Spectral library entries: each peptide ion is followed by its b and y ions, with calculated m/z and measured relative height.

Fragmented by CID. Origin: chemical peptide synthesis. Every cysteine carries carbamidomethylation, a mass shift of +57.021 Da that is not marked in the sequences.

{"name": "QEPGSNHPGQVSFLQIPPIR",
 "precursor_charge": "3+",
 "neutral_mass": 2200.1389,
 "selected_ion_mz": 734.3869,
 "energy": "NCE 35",
 "masses": [241.658,258.108,298.200,362.229,385.256,418.771,482.309,492.305,535.821,566.263,585.356,595.393,609.779,649.385,677.896,683.313,723.451,726.422,750.317,794.952,803.884,836.535,847.369,851.973,860.426,895.489,904.391,924.000,957.479,972.526,983.604,1014.021,1037.047,1070.636,1169.704,1702.939],
 "heights": [5,6,2,1,14,3,78,2,1,2,2,18,1,20,3,3,37,17,2,21,6,9,1,48,24,2,1,2,2,100,5,8,2,7,1,1],
 "label": ["y4^2+","b2","y5^2+","y6^2+","y3","y7^2+","y4","y8^2+","y9^2+","b11^2+","y10^2+","y5","b12^2+","y11^2+","y12^2+","b13^2+","y6","y13^2+","b7","y14^2+","b15^2+","y7","b8","y15^2+","b16^2+","y16^2+","b9","y17^2+","b18^2+","y18^2+","y8","b19^2+","y19^2+","y9","y10","y15"]}

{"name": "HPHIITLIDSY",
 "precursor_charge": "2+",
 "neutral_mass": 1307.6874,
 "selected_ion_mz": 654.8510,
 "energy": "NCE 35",
 "masses": [235.119,269.113,350.200,384.140,406.742,463.285,485.262,497.224,520.798,537.795,564.314,586.322,598.346,610.308,699.394,711.356,812.478,824.440,925.562,1040.589,1074.583,1127.621,1171.636],
 "heights": [19,22,2,18,16,25,6,10,77,3,100,3,24,9,10,13,43,4,95,33,15,8,2],
 "label": ["b2","y2","b6^2+","y3","b7^2+","b8^2+","b4","y4","b9^2+","y9^2+","b10^2+","y10^2+","b5","y5","b6","y6","b7","y7","b8","b9","y9","b10","y10"]}

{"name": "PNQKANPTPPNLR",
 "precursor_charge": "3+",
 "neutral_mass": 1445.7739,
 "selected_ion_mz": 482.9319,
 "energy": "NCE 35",
 "masses": [212.103,298.679,327.172,340.162,375.698,397.730,402.246,426.222,454.751,468.257,474.749,499.299,554.317,596.352,618.346,636.838,653.337,675.368,697.399,794.452,851.437],
 "heights": [3,20,1,2,2,6,1,50,1,13,5,8,1,100,5,4,7,8,2,2,5],
 "label": ["b2","y5^2+","b6^2+","b3","b7^2+","y7^2+","y3","b8^2+","y8^2+","b4","b9^2+","y4","y10^2+","y5","y11^2+","b12^2+","b6","y12^2+","y6","y7","b8"]}

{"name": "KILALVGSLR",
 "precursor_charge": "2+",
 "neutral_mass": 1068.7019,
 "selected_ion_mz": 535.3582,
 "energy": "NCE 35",
 "masses": [175.119,242.186,270.199,288.203,355.270,375.235,414.769,426.307,432.257,448.302,471.311,531.325,638.460,644.409,695.481,715.446,782.513,828.530,895.598,941.614],
 "heights": [2,8,2,2,7,5,1,13,38,2,2,6,17,31,4,42,3,100,2,44],
 "label": ["y1","b2","b5^2+","y2","b3","y3","y8^2+","b4","y4","b9^2+","y9^2+","y5","b6","y6","b7","y7","b8","y8","b9","y9"]}

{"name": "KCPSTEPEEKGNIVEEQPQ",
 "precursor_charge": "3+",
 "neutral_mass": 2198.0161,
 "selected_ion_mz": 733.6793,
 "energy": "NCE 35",
 "masses": [244.129,630.273,679.306,703.308,785.383,849.904,914.425,978.454],
 "heights": [11,3,1,2,15,8,9,100],
 "label": ["y2","y5","b12^2+","b6","b14^2+","b15^2+","b16^2+","b17^2+"]}

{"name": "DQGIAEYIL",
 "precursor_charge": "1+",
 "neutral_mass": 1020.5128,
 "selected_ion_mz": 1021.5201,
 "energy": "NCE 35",
 "masses": [414.198,485.235,608.329,614.278,777.341,778.435,890.425],
 "heights": [2,1,2,6,38,3,100],
 "label": ["b4","b5","y5","b6","b7","y7","b8"]}